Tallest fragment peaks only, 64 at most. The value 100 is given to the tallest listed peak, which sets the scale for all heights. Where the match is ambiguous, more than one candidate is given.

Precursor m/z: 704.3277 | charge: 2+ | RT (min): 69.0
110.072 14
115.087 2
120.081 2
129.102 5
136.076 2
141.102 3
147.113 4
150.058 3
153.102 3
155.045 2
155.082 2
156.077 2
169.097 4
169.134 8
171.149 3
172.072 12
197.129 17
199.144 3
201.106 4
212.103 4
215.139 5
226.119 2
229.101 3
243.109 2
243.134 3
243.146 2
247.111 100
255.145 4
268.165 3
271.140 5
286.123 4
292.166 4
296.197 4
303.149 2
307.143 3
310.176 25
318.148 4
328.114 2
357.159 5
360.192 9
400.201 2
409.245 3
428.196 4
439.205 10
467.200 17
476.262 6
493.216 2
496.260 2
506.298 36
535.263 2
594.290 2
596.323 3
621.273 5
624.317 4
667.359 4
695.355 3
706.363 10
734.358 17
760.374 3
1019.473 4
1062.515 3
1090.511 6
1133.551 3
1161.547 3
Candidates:
  ANSGHPGLPMGAAPM, 0.99
Precursor error: -1.9 ppm
Intensity explained: 49%
Bond coverage: 7 of 14
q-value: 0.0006
Protein match: Transketolase (tkt, P66962)
Measured neutral mass: 1406.641 Da
Specificity: one end was not made by the enzyme
Fragment ions: imm H 110.07, y1 150.06, y2-H2O 229.10, y2 247.11, internal PGL 268.17, internal PMG 286.12, y3 318.15, internal PMGA 357.16, internal PMGAA 428.20, a5 439.21, b5 467.20, internal PGLPM 496.26, b7 621.27, a8 706.36, b8 734.36, b11 1019.47, a12 1062.52, b12 1090.51, a13 1133.55, b13 1161.55

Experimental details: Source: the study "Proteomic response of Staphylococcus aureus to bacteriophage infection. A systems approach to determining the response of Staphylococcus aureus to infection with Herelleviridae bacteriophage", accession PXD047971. The biological material was derived from Staphylococcus aureus. Conditions of this sample: strain: SA191REV (sequence type 239); material: cells; medium: LB. Digestion was done with trypsin. Data acquired on Q Exactive HF.